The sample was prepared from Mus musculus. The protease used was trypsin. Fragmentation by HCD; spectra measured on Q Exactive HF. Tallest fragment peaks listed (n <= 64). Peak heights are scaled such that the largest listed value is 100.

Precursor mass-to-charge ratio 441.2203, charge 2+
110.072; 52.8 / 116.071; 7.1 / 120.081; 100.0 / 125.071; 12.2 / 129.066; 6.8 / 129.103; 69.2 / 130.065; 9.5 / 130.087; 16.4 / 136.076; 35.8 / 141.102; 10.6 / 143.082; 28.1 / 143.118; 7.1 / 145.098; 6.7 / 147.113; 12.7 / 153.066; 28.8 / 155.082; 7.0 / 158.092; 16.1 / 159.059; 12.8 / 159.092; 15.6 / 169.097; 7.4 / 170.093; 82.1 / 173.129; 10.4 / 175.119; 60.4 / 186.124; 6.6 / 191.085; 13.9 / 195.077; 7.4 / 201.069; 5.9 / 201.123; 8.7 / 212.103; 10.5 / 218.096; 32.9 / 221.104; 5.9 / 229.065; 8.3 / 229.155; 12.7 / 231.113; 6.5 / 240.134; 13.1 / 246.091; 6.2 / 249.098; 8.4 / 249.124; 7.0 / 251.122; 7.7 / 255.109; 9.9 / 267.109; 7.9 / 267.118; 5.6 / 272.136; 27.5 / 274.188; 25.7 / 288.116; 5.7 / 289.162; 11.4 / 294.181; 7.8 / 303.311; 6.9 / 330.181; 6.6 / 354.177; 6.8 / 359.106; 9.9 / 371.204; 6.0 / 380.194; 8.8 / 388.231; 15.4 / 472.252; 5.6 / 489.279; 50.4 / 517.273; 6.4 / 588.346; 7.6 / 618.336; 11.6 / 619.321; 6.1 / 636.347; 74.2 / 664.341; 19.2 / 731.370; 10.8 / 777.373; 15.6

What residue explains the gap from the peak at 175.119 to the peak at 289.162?
Delta = 114.043; match: asparagine (N) (residue mass 114.043).

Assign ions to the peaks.
y1	175.119
y2	289.162
y3	388.231
y4	489.279
y5	636.347
b2	246.091
y1-NH3	158.092
y2-NH3	272.136
y3-NH3	371.204
y4-NH3	472.252
y5-H2O	618.336
y5-NH3	619.321
b2-NH3	229.065
a2	218.096
imm(F)	120.081

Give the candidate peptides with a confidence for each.
NMFTVNR, almost certain

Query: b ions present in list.
b2.

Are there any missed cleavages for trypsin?
It has none.

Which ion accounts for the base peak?
Identity of m/z 120.081: imm(F) - the immonium ion of phenylalanine.